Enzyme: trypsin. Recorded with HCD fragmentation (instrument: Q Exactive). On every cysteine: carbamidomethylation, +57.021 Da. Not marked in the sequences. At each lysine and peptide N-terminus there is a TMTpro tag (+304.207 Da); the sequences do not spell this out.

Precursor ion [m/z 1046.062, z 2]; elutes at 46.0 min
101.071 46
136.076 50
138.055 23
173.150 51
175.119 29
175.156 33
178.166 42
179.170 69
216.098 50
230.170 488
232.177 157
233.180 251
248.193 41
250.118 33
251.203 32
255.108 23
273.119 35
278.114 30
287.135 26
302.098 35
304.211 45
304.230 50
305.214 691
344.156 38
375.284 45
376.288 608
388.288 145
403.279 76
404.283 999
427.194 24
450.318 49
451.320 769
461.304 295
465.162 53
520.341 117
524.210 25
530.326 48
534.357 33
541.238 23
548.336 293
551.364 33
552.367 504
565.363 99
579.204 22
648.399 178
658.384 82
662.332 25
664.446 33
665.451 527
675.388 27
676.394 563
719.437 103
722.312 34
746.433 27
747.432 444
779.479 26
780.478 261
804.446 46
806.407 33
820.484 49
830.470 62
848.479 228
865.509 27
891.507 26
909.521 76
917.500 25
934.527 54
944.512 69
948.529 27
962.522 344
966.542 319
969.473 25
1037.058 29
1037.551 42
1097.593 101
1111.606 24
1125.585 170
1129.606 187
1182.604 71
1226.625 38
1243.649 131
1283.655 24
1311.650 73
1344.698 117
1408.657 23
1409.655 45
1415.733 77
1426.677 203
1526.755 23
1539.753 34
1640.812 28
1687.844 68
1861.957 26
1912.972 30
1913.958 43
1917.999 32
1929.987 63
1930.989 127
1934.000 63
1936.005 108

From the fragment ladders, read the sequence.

With a charge of 2+, the precursor at m/z 1046.062 amounts to 2090.109 Da as a neutral molecule.

The y ions, taken from the C-terminus, build up from water plus a proton (19.018):
y1 451.320: +432.302 = K(+304.21)
y2 552.367: +101.047 = T
y3 665.451: +113.084 = L/I
y4 780.478: +115.027 = D
y5 909.521: +129.043 = E
y6 966.542: +57.021 = G
y7 1129.606: +163.064 = Y
y8 1243.649: +114.043 = N
y9 1344.698: +101.049 = T
y10 1415.733: +71.035 = A
y(n) 1687.844: +272.111 = an unassigned stretch
From the final y ion to the whole peptide (MH+): 403.27 = V with the terminal +304.21

Here is the b series, read from the N-terminus and starting from a proton (1.007):
b1 404.283: +403.276 = V with the terminal +304.21
b2 461.304: +57.021 = G
b3 548.336: +87.032 = S
b4 676.394: +128.058 = Q
b5 747.432: +71.038 = A
b6 848.479: +101.047 = T
b7 962.522: +114.043 = N
b8 1125.585: +163.063 = Y
b9 1182.604: +57.019 = G
b10 1311.650: +129.046 = E
b11 1426.677: +115.027 = D
b12 1539.753: +113.076 = L/I
b13 1640.812: +101.059 = T
Subtracting water and the last b ion from MH+: 432.29 = K(+304.21)

Match: VGSQATNYGEDLTK, calculated mass 2090.114 Da. The steps do not tell L from I, so the letters chosen there are not shown by the ladders.

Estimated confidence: 99%
Peaks accounted for: 101.071 = immonium Q, 136.076 = immonium Y, 216.098 = int SQ, 250.118 = int NY-CO, 255.108 = int GSQ-H2O, 273.119 = int GSQ, 278.114 = int NY, 287.135 = int SQA, 302.098 = int GED, 305.214 = intact tag, 344.156 = int GSQA, 376.288 = a1+, 404.283 = b1+, 451.320 = y1+, 461.304 = b2+, 465.162 = int YGED, 520.341 = a3+, 530.326 = b3-H2O+, 534.357 = y2-H2O+, 548.336 = b3+, 552.367 = y2+, 648.399 = a4+, 658.384 = b4-H2O+, 665.451 = y3+, 676.394 = b4+, 719.437 = a5+, 747.432 = b5+, 780.478 = y4+, 820.484 = a6+, 830.470 = b6-H2O+, 848.479 = b6+, 891.507 = y5-H2O+, 909.521 = y5+, 934.527 = a7+, 944.512 = b7-H2O+, 948.529 = y6-H2O+, 962.522 = b7+, 966.542 = y6+, 1037.058 = p-H2O++, 1037.551 = p-NH3++, 1097.593 = a8+, 1125.585 = b8+, 1129.606 = y7+, 1182.604 = b9+, 1226.625 = y8-NH3+, 1243.649 = y8+, 1283.655 = a10+, 1311.650 = b10+, 1344.698 = y9+, 1408.657 = b11-H2O+, 1409.655 = b11-NH3+, 1415.733 = y10+, 1426.677 = b11+, 1526.755 = y11-NH3+, 1539.753 = b12+, 1640.812 = b13+, 1687.844 = y13+